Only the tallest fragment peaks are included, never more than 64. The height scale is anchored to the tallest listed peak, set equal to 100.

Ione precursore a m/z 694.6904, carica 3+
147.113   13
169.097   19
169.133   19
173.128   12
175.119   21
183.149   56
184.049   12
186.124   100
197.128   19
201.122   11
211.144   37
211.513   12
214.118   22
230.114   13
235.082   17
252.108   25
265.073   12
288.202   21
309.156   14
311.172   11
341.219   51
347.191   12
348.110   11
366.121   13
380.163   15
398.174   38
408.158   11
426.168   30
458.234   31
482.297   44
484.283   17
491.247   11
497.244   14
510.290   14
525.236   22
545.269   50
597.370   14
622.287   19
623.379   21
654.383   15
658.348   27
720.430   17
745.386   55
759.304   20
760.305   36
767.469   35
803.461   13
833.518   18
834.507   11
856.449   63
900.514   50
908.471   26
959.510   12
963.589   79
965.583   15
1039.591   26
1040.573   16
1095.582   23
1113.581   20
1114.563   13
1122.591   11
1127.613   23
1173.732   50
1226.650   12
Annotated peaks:
147.113,y1
491.247,y4
622.287,y5
484.283,b4
597.370,b5
856.449,b8
1113.581,b11
1226.650,b12
1095.582,b11-H2O
Call: RDLVLSGDLGSLYAMTQDK (very likely)
Modifications: none
Molecular formula: C89H148N24O31S
Calculated mass: 2081.0463 Da
Matched intensity: 12%
Bond coverage: 8 of 18
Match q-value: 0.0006
Taxon: Homo sapiens
Observed mass: 2081.049 Da
Order taken from the database: R1-V4, S6-D8, L9-S11, Y13-A14, T16-D18

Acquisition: Taxon: Homo sapiens. Conditions of this sample: material: aortic valve leaflet; extract: 4 M guanidine hydrochloride extract (core matrisome), deglycosylated. The peptides result from digestion with trypsin. The instrument was Q Exactive HF, and the fragmentation method was HCD.